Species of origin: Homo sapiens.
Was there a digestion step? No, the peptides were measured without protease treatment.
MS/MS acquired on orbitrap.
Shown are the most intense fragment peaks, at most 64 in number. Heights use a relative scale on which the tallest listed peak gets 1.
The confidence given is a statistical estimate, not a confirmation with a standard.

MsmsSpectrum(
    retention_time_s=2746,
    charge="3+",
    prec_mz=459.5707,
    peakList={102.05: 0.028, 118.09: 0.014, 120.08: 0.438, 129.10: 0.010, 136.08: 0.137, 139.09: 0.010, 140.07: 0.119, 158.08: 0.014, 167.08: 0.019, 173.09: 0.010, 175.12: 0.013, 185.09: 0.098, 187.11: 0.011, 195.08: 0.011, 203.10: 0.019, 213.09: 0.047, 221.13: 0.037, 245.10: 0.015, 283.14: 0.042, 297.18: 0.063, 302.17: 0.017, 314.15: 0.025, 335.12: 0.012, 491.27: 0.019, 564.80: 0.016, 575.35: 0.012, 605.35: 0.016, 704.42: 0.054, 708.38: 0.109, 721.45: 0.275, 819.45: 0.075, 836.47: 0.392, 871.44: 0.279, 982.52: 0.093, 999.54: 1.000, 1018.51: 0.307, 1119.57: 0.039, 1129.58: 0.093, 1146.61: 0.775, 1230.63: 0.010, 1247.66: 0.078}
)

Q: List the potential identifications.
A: ETFYDVYRRK
Estimated probability: 99%

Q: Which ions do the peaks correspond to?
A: 999.54: y7; 1146.61: y8; 120.08: imm. F; 836.47: y6; 721.45: y5; 136.08: imm. Y; 982.52: y7-NH3; 1129.58: y8-NH3; 1247.66: y9; 819.45: y6-NH3; 704.42: y5-NH3; 213.09: b2-H2O; 102.05: a1; 203.10: a2; 491.27: y7-H2O++; 605.35: y4-NH3; 564.80: y8-H2O++; 1230.63: y9-NH3; 129.10: y1-H2O

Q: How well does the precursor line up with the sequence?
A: The expected m/z is 459.5701, making the error +1.3 ppm.

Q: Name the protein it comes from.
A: Ubiquinol-cytochrome c reductase complex assembly factor 5 (UQCC5, Q8WVI0), residues 48 to 57.

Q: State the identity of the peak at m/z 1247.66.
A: m/z 1247.66 represents y9, namely the last 9 residues (TFYDVYRRK), charge 1+.